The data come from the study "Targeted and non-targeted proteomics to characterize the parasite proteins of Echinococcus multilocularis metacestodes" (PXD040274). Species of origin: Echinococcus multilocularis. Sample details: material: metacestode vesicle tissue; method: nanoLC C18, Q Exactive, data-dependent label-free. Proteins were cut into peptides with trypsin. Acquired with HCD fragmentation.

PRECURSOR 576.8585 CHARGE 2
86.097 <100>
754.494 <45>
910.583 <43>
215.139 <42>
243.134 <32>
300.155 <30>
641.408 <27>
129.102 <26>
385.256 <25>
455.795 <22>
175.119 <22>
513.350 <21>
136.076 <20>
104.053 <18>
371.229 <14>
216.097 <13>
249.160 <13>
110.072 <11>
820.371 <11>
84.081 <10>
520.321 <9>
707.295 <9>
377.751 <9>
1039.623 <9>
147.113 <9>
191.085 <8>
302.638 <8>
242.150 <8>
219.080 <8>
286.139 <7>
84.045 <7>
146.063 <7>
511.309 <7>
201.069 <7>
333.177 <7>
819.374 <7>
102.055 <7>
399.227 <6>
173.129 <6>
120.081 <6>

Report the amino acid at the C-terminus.
Arginine, i.e. R.

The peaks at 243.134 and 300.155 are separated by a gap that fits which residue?
Gap: 57.021 | Match: glycine (G) | Residue mass: 57.021

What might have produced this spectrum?
1. LEGVLQKPLR (99%)

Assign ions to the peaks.
86.097: Imm-L/I
754.494: y6
910.583: y8
215.139: a2
243.134: b2
300.155: b3
641.408: y5
385.256: y3
455.795: y8++
175.119: y1
513.350: y4
371.229: a4
84.081: Imm-K-NH3
520.321: y9++
377.751: y6++
1039.623: y9
242.150: int LQ
286.139: int EGV
84.045: Imm-E-H2O
511.309: y9-H2O++
102.055: Imm-E
399.227: b4

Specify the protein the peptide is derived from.
Sorting and assembly machinery component 50 (EmuJ_000320200, A0A068Y267), residues 285 to 294.

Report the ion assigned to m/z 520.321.
mz=520.321; ion=y9++; description=the last 9 residues (EGVLQKPLR), charge 2+

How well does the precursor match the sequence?
Theoretical m/z 576.8586; mass error -0.2 ppm.